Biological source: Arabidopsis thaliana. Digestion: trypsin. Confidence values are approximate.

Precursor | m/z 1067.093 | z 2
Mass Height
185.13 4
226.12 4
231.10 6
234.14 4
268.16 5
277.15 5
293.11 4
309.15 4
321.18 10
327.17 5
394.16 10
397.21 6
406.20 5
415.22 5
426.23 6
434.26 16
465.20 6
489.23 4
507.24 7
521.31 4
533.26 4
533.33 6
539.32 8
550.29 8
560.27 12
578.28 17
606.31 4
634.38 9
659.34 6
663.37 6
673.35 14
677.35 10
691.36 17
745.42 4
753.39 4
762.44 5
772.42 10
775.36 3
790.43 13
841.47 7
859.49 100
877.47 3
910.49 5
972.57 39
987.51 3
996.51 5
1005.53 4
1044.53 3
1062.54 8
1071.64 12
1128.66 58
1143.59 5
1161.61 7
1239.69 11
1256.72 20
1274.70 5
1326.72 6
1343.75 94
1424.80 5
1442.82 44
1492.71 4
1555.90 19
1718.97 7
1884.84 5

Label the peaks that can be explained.
185.13 b2 | 226.12 internal-PQ | 231.10 internal-TE | 234.14 y2 | 268.16 b3-H2O | 277.15 internal-YL | 293.11 internal-EY | 309.15 internal-PQT-H2O | 321.18 y3 | 327.17 internal-PQT | 394.16 internal-TEY | 397.21 b4-H2O | 406.20 internal-EYL | 415.22 b4 | 426.23 internal-PQTV | 434.26 y4 | 465.20 internal-ATEY | 507.24 internal-TEYL | 533.33 y5 | 539.32 internal-PQTVL | 550.29 a5 | 560.27 b5-H2O | 578.28 b5 | 634.38 y6 | 663.37 y13-H2O++ | 673.35 b6-H2O | 691.36 b6 | 762.44 a7 | 772.42 b7-H2O | 790.43 b7 | 841.47 y8-H2O | 859.49 y8 | 877.47 b8 | 972.57 y9 | 987.51 b9-H2O | 1005.53 b9 | 1044.53 b10-H2O | 1062.54 b10 | 1071.64 y10 | 1128.66 y11 | 1161.61 b11 | 1239.69 y12-NH3 | 1256.72 y12 | 1274.70 b12 | 1326.72 y13-NH3 | 1343.75 y13 | 1424.80 y14-H2O | 1442.82 y14 | 1555.90 y15 | 1718.97 y16

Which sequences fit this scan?
LATEYLVSQGVLPQTVLSSK
Posterior probability: 0.99
Not ruled out: none found

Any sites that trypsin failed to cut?
No.